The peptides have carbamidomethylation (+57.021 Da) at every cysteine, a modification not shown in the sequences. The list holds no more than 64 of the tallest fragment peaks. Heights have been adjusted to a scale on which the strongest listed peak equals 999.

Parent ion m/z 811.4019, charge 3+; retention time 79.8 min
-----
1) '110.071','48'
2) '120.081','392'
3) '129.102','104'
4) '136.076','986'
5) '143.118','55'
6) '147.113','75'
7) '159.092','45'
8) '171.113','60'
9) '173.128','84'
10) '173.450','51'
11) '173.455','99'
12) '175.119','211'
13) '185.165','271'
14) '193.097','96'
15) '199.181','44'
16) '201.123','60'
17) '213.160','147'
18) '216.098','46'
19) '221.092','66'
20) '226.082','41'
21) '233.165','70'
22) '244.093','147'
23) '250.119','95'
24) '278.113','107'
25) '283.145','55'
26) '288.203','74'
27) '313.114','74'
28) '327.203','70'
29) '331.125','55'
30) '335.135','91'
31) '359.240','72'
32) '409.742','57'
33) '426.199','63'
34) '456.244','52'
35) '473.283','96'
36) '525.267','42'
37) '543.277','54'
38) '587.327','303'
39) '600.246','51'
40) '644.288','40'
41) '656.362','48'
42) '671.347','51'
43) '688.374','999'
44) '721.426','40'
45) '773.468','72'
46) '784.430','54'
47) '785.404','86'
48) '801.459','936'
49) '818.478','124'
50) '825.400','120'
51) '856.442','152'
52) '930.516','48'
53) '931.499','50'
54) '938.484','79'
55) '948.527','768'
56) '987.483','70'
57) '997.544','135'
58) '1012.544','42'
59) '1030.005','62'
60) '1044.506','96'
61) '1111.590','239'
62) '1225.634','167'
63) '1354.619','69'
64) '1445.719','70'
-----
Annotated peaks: y1 +R = 175.119, y2 +L = 288.203, y3 +A = 359.240, y4 +N = 473.283, y5 +N = 587.327, y6 +T = 688.374, y7 +L = 801.459, y8 +F = 948.527, y9 +Y = 1111.590, y10 +N = 1225.634, y12 +GY = 1445.719, b2 +IV = 213.160, b3 +N = 327.203, b4 +E = 456.244, b5 +S = 543.277, b6 +L = 656.362, b7 +E = 785.404, b8 +A = 856.442, b9 +M = 987.483, b10 +G = 1044.506, y6-NH3 = 671.347, y7-NH3 = 784.430, y8-H2O = 930.516, y8-NH3 = 931.499, b5-H2O = 525.267, a2 = 185.165, int. SL-CO = 173.128, int. GY-CO = 193.097, int. SL = 201.123, int. TN = 216.098, int. GY = 221.092, int. NE-H2O = 226.082, int. NE = 244.093, int. YN-CO = 250.119, int. YN = 278.113, int. NES-H2O = 313.114, int. NES = 331.125, int. GYN = 335.135, immonium F = 120.081, immonium Y = 136.076
Possible sequences:
1. IVNESLEAMGYNYFLTNNALR - 99%
Modified residues: none | Formula: C108H166N28O34S | Calculated mass: 2431.1842 Da | Precursor error: -0.1 ppm | Share of listed intensity explained: 82% | Backbone bonds with an ion: 19 of 20

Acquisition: Organisms in this study: Sulfurospirillum multivorans and Sulfurospirillum cavolei NBRC 109482. Sample conditions: material: cells; extract: crude extract, short SDS gel cleanup. Digestion: trypsin. Instrument = Orbitrap Fusion; fragmentation = HCD.